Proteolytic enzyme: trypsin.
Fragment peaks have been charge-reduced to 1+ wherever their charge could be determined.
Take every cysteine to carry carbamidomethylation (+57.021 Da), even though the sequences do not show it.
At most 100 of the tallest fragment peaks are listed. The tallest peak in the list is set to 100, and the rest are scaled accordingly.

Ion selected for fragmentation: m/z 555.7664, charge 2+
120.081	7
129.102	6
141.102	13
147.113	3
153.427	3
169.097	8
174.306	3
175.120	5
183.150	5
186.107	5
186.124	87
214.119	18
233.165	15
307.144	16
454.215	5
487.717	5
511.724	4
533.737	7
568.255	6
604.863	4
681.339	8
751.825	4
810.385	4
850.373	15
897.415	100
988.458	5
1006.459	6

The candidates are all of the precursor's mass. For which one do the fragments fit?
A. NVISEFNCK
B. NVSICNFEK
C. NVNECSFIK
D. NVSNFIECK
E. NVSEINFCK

E, which is NVSEINFCK.

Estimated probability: 99%
Ion assignments: imm(F) (120.081) | y1-H2O (129.102) | y1 (147.113) | a2 (186.124) | b2 (214.119) | y2 (307.144) | y3 (454.215) | y4 (568.255) | y5 (681.339) | y6 (810.385) | y7 (897.415)